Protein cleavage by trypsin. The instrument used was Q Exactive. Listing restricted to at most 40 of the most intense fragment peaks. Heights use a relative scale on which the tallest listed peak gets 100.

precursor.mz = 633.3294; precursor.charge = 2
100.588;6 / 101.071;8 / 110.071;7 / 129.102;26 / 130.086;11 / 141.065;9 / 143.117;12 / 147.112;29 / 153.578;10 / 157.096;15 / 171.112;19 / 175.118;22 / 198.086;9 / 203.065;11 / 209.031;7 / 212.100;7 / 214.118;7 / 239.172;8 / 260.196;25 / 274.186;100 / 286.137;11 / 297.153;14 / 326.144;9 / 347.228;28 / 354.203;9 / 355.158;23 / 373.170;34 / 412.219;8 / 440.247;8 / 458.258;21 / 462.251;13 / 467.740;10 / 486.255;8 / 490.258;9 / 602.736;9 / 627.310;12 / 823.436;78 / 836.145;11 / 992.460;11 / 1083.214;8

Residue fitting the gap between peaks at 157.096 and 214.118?
The step is 57.022; glycine (G) has residue mass 57.021 and matches it.

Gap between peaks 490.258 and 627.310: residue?
Observed 137.052, residue mass 137.059, matched to histidine (H).

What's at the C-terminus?
Arginine [R].

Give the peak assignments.
175.12 → y1 +R
274.19 → y2 +V
490.26 → y4 +TD
627.31 → y5 +H
823.44 → y7 +PV
412.22 → y7^2+
157.10 → b2 +VG
214.12 → b3 +G
992.46 → b10
467.74 → y8-17^2+
297.15 → b4-18
129.10 → a2
101.07 → imm. Q
110.07 → imm. H

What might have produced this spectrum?
* VGGTQPVHTDVR [99%]